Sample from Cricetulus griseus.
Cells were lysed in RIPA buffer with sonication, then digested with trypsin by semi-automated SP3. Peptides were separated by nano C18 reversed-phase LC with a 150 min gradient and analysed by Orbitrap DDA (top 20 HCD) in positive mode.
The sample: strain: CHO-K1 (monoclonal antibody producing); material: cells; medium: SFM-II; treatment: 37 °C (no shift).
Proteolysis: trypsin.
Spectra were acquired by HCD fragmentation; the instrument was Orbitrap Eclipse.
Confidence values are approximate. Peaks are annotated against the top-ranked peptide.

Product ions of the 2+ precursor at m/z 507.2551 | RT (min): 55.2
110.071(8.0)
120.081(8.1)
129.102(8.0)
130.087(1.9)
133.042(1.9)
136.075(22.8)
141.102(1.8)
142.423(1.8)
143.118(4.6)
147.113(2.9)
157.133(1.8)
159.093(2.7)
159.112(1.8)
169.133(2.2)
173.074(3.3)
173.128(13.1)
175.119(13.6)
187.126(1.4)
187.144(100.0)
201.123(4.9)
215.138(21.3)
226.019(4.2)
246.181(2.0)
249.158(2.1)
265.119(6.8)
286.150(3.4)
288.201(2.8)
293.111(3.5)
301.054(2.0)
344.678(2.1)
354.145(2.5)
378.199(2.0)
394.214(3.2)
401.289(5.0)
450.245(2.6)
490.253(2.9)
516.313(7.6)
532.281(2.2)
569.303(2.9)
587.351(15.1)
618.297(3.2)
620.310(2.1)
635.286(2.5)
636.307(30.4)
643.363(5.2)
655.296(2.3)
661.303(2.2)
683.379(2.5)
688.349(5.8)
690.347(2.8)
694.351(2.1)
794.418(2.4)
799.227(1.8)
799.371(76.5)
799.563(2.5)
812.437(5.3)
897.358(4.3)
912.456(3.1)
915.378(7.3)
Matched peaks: 175.12 is y1+ +R, 450.25 is y3+ +FQ, 636.31 is y5+ +EG, 799.37 is y6+ +Y, 912.46 is y7+ +L, 215.14 is b2+ +TL, 378.20 is b3+ +Y, 286.15 is y2-NH3+, 618.30 is y5-H2O+, 187.14 is a2+, 265.12 is YE-CO internal, 293.11 is YE internal, 120.08 is F immonium, 136.08 is Y immonium
Top candidate: TLYEGFQR (near certain)
Formula: C46H68N12O14; Precursor mass error: -2.1 ppm; Explained intensity: 64%; Bonds covered: 5 of 7; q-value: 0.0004; Order not shown by the fragments: E4-G5, F6-Q7